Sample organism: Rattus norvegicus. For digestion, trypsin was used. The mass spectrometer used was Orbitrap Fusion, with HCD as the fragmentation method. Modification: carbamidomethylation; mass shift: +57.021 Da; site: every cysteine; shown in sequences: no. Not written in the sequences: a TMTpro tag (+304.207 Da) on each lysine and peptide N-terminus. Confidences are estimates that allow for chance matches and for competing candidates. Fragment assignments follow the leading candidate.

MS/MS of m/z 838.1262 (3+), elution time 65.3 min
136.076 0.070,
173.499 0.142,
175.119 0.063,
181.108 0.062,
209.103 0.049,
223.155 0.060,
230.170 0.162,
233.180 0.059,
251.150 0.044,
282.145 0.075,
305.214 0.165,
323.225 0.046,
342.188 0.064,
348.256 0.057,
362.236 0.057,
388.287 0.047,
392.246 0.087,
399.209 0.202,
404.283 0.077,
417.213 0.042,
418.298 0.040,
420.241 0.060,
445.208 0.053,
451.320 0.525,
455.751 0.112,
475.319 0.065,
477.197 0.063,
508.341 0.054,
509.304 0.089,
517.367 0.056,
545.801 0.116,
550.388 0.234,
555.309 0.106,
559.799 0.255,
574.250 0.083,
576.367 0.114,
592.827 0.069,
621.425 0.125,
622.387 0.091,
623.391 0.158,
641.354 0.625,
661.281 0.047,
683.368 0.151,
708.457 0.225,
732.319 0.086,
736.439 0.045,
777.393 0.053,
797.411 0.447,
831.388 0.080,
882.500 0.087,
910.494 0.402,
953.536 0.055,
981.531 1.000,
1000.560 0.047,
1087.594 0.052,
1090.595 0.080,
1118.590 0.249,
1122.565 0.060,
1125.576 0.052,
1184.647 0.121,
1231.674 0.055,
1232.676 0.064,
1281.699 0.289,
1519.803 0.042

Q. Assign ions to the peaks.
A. 451.320 y1 | 550.388 y2 | 621.425 y3 | 708.457 y4 | 1000.560 y6 | 1087.594 y7 | 1184.647 y8 | 592.827 y8^2+ | 1281.699 y9 | 641.354 y9^2+ | 392.246 b1 | 555.309 b2 | 683.368 b3 | 797.411 b4 | 910.494 b5 | 981.531 b6 | 1118.590 b7 | 559.799 b7^2+ | 1231.674 b8 | 882.500 a5 | 953.536 a6 | 1090.595 a7 | 181.108 AH-28 internal | 209.103 AH internal | 223.155 HL-28 internal | 251.150 HL internal | 282.145 PPS internal | 445.208 PPSY internal | 477.197 PSYE internal | 574.250 PPSYE internal | 661.281 PPSYES internal | 136.076 imm Y | 305.214 whole tag | 1232.676 b8 isotope

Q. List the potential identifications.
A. SYQNLAHLPPSYESAVK 99%

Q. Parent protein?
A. Shisa family member 6 (Shisa6, A0A8I6AEE6), residues 342 to 358; it is shared, with other genes numbering 1.